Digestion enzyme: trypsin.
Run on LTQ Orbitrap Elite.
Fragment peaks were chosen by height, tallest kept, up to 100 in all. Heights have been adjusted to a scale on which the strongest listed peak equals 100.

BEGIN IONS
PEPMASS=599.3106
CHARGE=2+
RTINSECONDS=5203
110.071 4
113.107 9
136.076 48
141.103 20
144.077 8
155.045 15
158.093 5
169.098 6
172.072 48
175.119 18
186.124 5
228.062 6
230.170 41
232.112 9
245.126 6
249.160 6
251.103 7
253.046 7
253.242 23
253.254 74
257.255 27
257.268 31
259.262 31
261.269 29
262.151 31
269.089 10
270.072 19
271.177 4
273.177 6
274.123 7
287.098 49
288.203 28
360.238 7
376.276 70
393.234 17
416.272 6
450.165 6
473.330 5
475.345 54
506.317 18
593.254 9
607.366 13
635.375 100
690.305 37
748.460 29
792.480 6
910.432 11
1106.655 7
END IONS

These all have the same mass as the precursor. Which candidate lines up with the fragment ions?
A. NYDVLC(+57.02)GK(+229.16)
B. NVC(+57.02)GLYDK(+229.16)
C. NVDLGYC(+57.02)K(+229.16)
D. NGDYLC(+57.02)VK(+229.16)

It is D, NGDYLC(+57.02)VK(+229.16). Ion matches (b and y): 1 for A, 1 for B, 1 for C and 7 for D.

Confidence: very high, 99%
Explained peaks:
y3	635.375
y1	376.276
y2	475.345
b3	287.098
imm(Y)	136.076
b2	172.072
cleaved tag	230.170
y4	748.460
b3-NH3	270.072
b2-NH3	155.045
b3-H2O	269.089
a2	144.077
internal LC(+57.02)	274.123
b4	450.165